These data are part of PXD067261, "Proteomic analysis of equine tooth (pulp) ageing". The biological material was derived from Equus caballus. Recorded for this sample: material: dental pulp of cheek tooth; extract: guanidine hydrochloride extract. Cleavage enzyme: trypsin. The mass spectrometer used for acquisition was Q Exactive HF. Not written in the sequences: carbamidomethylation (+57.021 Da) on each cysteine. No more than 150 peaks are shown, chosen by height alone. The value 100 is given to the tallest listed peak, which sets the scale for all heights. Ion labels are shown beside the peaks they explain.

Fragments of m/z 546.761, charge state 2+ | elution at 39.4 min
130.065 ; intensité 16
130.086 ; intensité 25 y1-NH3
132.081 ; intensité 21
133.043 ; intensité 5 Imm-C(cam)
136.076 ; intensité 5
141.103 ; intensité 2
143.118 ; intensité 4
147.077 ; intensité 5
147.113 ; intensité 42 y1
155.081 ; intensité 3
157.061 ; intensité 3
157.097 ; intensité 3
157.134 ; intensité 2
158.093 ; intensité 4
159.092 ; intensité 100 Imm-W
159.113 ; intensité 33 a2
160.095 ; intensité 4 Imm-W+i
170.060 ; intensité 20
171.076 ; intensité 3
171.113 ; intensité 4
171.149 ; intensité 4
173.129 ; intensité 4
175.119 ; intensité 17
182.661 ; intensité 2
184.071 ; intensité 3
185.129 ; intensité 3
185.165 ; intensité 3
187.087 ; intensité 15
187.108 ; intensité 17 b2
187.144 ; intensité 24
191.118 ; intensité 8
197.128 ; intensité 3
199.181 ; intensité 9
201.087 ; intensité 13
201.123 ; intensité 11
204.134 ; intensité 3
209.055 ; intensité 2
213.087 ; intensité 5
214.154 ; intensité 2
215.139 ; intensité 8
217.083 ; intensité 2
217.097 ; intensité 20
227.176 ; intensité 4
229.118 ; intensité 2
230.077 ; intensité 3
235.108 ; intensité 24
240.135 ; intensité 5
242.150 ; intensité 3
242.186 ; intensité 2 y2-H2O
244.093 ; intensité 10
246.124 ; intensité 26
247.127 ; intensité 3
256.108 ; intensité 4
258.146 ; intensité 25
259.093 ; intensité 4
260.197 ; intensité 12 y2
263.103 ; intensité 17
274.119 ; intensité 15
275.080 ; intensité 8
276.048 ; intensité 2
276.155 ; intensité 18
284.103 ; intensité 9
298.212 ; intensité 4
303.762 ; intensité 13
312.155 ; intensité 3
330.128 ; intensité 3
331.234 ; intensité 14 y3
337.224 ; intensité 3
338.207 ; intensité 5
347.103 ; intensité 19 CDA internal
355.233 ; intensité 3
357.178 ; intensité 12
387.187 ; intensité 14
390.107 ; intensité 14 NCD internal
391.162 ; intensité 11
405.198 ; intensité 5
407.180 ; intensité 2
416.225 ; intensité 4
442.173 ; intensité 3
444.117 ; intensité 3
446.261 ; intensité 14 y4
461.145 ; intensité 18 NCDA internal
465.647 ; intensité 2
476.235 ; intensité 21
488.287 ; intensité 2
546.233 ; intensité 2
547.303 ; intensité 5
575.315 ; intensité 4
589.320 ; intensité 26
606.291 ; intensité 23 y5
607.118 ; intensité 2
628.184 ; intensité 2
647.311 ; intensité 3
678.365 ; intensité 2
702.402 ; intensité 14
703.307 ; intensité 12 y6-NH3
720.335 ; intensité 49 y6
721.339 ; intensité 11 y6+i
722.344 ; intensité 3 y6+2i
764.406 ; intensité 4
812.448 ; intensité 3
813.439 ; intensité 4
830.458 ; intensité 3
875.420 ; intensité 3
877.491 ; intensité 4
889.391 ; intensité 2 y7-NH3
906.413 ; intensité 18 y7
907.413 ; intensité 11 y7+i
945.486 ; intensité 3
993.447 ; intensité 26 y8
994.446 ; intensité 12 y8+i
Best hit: VSWNCDALK
Chance of being right: 0.99
Close rivals: none
Modifications: only the fixed ones | Calculated monoisotopic mass: 1091.5070 Da | Share of listed intensity explained: 43% | Protein's organism: Equus caballus | Specificity: one end was not made by the enzyme | Residues the ladder does not order: none